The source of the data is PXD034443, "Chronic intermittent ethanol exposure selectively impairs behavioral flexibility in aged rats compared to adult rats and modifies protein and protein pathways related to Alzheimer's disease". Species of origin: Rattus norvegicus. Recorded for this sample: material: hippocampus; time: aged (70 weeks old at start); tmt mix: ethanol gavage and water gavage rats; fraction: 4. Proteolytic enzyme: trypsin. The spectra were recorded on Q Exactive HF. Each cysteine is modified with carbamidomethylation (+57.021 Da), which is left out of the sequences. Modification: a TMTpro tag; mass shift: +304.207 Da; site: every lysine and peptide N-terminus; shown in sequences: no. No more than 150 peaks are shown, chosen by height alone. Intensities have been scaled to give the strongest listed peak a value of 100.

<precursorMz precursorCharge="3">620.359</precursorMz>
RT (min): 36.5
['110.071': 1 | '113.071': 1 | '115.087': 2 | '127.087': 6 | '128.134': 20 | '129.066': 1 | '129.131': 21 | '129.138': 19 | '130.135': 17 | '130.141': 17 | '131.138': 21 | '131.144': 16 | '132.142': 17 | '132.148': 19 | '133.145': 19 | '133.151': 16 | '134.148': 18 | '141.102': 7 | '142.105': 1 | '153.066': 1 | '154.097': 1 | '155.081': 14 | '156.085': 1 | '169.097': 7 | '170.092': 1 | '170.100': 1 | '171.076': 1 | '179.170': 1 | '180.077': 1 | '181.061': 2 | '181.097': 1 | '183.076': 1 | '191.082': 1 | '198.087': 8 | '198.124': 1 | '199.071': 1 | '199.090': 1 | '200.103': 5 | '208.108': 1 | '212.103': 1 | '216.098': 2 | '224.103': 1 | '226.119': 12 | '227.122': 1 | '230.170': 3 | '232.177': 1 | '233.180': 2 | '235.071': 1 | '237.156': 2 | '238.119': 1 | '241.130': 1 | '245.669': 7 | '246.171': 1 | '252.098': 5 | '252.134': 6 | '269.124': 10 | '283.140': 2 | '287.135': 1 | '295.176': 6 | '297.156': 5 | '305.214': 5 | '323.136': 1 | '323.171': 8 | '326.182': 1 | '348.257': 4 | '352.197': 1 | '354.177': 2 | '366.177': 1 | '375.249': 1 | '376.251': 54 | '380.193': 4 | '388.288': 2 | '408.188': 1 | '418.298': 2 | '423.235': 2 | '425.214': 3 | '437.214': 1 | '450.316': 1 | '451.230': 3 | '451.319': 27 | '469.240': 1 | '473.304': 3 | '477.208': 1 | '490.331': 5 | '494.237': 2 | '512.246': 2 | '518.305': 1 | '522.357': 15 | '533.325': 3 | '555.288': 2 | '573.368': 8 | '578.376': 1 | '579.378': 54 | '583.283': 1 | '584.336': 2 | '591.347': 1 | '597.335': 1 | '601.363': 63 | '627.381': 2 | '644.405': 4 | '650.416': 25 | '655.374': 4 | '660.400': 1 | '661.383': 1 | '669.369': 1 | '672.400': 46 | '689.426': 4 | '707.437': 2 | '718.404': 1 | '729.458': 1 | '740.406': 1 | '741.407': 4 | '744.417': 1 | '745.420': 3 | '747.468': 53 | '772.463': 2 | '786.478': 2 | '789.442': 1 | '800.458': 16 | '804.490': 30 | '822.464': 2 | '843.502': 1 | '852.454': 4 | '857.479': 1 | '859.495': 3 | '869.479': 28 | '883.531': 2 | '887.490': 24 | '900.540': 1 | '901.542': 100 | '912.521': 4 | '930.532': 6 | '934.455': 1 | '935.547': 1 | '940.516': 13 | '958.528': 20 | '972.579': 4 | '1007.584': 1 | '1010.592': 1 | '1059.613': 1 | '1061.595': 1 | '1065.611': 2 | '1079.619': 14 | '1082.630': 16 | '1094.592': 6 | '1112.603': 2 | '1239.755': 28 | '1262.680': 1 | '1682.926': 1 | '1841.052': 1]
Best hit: APQAQSAPGPAGAK (0.99)
Modified residues: only the fixed ones
Theoretical neutral mass: 1858.0558 Da
Cleavages seen: 13 of 13
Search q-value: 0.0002
Taxon: Rattus norvegicus
Fragment assignments: {"901.542": "y7", "601.363": "b3", "579.378": "y3", "376.251": "b1", "747.468": "y5", "672.400": "b4", "804.490": "y6", "869.479": "b6-H2O", "451.319": "y1", "650.416": "y4", "887.490": "b6", "131.138": "reporter", "129.131": "reporter", "128.134": "reporter", "958.528": "b7", "132.148": "reporter", "129.138": "reporter", "133.145": "reporter", "134.148": "reporter", "130.141": "reporter", "130.135": "reporter", "132.142": "reporter", "133.151": "reporter", "131.144": "reporter", "800.458": "b5", "522.357": "y2", "155.081": "internal-PG", "940.516": "b7-H2O", "226.119": "internal-PQ", "269.124": "internal-AQS-H2O", "323.171": "internal-APGP", "573.368": "a3", "198.087": "internal-QS-H2O", "141.102": "internal-AP-CO", "169.097": "internal-AP", "930.532": "a7", "127.087": "internal-PG-CO", "1094.592": "b9-H2O", "252.134": "internal-PGP", "305.214": "whole tag", "200.103": "internal-QA", "297.156": "internal-PQA", "348.257": "a1", "644.405": "a4", "655.374": "b4-NH3", "380.193": "internal-PGPAG", "972.579": "y8", "451.230": "internal-PGPAGA", "859.495": "a6", "425.214": "internal-PQAQ", "473.304": "b2", "1112.603": "b9", "584.336": "b3-NH3", "772.463": "a5", "216.098": "internal-QS", "283.140": "internal-GPAG", "512.246": "internal-PQAQS", "583.283": "internal-PQAQSA", "198.124": "internal-PQ-CO", "287.135": "internal-AQS", "227.122": "internal-PQ iso1", "1059.613": "y9", "156.085": "internal-PG iso1", "129.066": "internal-AG", "170.100": "internal-AP iso1", "1262.680": "b11-H2O", "199.090": "internal-QS-H2O iso1", "142.105": "internal-AP-CO iso1"}